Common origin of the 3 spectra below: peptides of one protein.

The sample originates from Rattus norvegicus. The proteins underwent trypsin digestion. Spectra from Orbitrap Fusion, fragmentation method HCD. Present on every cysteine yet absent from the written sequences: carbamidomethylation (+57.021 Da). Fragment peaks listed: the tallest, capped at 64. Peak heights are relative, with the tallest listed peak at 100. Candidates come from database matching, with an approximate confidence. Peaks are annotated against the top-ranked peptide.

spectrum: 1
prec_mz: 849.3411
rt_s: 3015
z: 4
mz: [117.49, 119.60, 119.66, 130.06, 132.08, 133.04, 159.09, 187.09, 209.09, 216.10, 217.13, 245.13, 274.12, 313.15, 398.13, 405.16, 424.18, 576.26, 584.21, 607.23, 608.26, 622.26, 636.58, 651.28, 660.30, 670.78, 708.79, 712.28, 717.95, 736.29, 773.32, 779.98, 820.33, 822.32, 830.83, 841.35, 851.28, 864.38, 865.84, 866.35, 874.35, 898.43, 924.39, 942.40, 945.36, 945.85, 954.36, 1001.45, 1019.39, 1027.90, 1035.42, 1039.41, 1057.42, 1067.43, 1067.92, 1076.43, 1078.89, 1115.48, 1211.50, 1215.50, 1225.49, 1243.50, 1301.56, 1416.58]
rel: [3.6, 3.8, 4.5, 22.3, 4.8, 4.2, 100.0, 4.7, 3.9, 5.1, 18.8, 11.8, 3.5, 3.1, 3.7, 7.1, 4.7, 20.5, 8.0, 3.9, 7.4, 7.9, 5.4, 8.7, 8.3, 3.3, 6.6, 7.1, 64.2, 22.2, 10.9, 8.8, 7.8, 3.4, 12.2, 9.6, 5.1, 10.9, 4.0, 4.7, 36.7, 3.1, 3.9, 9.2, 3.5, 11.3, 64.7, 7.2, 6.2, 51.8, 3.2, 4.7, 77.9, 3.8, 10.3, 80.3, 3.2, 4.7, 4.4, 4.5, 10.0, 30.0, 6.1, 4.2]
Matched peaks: 576.26 (y5) | 736.29 (y6 +C) | 864.38 (y7 +K) | 1001.45 (y8 +H) | 1115.48 (y9 +N) | 1301.56 (y10 +W) | 651.28 (y10 2+) | 1416.58 (y11 +D) | 708.79 (y11 2+) | 773.32 (y12 2+ +E) | 830.83 (y13 2+ +D) | 874.35 (y14 2+ +S) | 954.36 (y15 2+ +C) | 636.58 (y15 3+) | 1027.90 (y16 2+ +F) | 1076.43 (y17 2+ +P) | 717.95 (y17 3+) | 779.98 (y18 3+ +W) | 209.09 (b2 +[Gln->pyro-Glu]-QP) | 424.18 (b4 +SQ) | 584.21 (b5 +C) | 841.35 (b7 +KE) | 942.40 (b8 +T) | 1057.42 (b9 +D) | 1243.50 (b10 +W) | 622.26 (b10 2+) | 670.78 (b11 2+ +P) | 822.32 (y13-NH3 2+) | 865.84 (y14-NH3 2+) | 945.36 (y15-H2O 2+) | 945.85 (y15-NH3 2+) | 1019.39 (y16-NH3 2+) | 1067.92 (y17-NH3 2+) | 924.39 (b8-H2O) | 1039.41 (b9-H2O) | 1225.49 (b10-H2O) | 1215.50 (a10) | 216.10 (int(SQ)) | 217.13 (int(PF-CO)) | 245.13 (int(PF)) | 313.15 (int(PSQ)) | 405.16 (int(PFC)) | 133.04 (imm(C(cam))) | 159.09 (imm(W))
Best hit: [Gln->pyro-Glu]-QPSQCKETDWPFCSDEDWNHKCPSGCR 0.99

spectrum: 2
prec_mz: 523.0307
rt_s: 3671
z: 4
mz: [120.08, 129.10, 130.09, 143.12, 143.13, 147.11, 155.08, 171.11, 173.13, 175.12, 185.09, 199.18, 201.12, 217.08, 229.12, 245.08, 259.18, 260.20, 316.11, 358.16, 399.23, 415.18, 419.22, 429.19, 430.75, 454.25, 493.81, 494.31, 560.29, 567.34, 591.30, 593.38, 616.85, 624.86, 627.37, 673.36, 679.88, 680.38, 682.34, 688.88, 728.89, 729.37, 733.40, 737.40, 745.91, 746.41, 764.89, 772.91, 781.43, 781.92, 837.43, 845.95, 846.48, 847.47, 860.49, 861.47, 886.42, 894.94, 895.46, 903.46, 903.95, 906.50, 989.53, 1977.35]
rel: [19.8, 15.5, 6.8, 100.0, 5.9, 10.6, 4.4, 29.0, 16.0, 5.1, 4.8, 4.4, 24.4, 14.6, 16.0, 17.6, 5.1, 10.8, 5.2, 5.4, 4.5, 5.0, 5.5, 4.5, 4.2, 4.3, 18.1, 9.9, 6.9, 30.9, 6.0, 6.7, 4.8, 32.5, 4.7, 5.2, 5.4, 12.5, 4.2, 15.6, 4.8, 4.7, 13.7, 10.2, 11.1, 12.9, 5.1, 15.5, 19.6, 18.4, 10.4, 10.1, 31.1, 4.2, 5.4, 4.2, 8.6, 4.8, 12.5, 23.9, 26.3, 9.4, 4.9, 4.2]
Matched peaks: 147.11 (y1 +K) | 260.20 (y2 +L) | 493.81 (y8 2+) | 567.34 (y9 2+ +F) | 624.86 (y10 2+ +D) | 688.88 (y11 2+ +Q) | 745.91 (y12 2+ +N) | 781.43 (y13 2+ +A) | 845.95 (y14 2+ +E) | 903.46 (y15 2+ +D) | 171.11 (b2 +GL) | 399.23 (b4 +ID) | 129.10 (y1-H2O) | 130.09 (y1-NH3) | 679.88 (y11-H2O 2+) | 680.38 (y11-NH3 2+) | 737.40 (y12-NH3 2+) | 772.91 (y13-NH3 2+) | 837.43 (y14-NH3 2+) | 894.94 (y15-NH3 2+) | 143.12 (a2) | 201.12 (int(ID-CO)) | 217.08 (int(DE-CO)) | 229.12 (int(ID)) | 245.08 (int(DE)) | 316.11 (int(DEA)) | 120.08 (imm(F)) | 746.41 (y12 2+ 13C)
Best hit: GLIDEANQDFTNRINKLK 0.99

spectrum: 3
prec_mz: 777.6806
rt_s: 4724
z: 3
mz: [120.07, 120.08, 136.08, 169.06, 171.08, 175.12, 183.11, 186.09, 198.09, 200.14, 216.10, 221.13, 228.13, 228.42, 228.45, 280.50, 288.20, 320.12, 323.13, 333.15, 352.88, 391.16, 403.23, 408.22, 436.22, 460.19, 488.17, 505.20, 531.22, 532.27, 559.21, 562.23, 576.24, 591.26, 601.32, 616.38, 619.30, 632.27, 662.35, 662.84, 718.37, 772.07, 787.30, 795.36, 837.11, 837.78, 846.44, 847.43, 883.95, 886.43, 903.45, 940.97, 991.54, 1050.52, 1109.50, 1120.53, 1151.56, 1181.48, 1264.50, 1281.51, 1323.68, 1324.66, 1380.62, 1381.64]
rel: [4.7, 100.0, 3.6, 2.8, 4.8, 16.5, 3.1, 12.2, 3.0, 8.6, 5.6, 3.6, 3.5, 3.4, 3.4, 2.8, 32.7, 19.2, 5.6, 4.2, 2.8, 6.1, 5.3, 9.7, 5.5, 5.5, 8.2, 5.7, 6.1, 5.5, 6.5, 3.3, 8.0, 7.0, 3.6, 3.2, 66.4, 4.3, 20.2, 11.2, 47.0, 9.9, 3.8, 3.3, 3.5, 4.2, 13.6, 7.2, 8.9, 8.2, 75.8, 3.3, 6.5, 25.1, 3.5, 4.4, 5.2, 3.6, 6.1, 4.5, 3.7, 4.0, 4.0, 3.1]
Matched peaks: 175.12 (y1 +R) | 288.20 (y2 +L) | 403.23 (y3 +D) | 532.27 (y4 +E) | 619.30 (y5 +S) | 718.37 (y6 +V) | 846.44 (y7 +Q) | 903.45 (y8 +G) | 1050.52 (y9 +F) | 1151.56 (y10 +T) | 320.12 (b3 +GDF) | 391.16 (b4 +A) | 505.20 (b5 +N) | 576.24 (b6 +A) | 1281.51 (b12) | 886.43 (y8-NH3) | 488.17 (b5-NH3) | 559.21 (b6-NH3) | 787.30 (b8-NH3) | 186.09 (int(AN)) | 198.09 (int(NT-H2O)) | 200.14 (int(QV-CO)) | 216.10 (int(NT)) | 228.13 (int(QV)) | 333.15 (int(FAN)) | 120.08 (imm(F))
Best hit: GDFANANNFDNTFGQVSEDLR 0.99

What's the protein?
Fibrinogen alpha chain (Fga, P06399).

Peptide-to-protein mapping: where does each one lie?
QPSQCKETDWPFCSDEDWNHKCPSGCR (44-70), GLIDEANQDFTNRINKLK (73-90), GDFANANNFDNTFGQVSEDLR (116-136).

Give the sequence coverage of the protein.
Sequence coverage is 8% (66 of 782 residues).